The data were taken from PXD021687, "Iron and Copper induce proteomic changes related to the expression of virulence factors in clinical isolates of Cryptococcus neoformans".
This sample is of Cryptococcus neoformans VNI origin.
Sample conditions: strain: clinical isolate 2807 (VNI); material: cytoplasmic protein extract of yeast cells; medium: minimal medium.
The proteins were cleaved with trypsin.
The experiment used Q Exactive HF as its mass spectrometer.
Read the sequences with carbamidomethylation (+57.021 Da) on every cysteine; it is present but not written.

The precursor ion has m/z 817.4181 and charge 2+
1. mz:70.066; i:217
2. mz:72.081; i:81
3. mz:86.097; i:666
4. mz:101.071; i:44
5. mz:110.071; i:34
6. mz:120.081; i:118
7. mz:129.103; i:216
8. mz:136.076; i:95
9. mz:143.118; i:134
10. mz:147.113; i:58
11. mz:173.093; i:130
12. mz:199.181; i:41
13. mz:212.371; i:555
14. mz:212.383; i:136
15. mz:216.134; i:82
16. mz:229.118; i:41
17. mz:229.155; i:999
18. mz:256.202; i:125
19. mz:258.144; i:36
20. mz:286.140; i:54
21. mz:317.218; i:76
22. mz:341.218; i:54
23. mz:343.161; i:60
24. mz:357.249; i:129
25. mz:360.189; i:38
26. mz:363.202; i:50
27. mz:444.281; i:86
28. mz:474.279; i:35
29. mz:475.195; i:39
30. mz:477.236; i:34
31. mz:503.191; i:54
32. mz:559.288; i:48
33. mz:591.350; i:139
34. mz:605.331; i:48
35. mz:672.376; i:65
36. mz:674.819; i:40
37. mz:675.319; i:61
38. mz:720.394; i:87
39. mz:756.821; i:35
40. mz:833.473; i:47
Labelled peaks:
- 229.155: y2 +PI
- 357.249: y3 +K
- 444.281: y4 +S
- 591.350: y5 +F
- 720.394: y6 +E
- 833.473: y7 +L
- 286.140: b3 +GDI
- 343.161: b4 +G
- 503.191: b5 +C
- 258.144: a3
- 475.195: a5
- 216.134: SK internal
- 229.118: DI internal
- 341.218: QVL internal
- 363.202: FSK internal
- 477.236: LEFS internal
- 70.066: imm. P
- 72.081: imm. V
- 86.097: imm. L/I
- 101.071: imm. Q
- 120.081: imm. F
Suggested sequence: GDIGCAQVLEFSKPI [99%]
Modified residues: only the fixed ones | Molecular formula: C72H116N18O23S | Precursor error: +2.1 ppm | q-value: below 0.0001 | Protein's organism: Cryptococcus neoformans | Observed mass: 1632.822 Da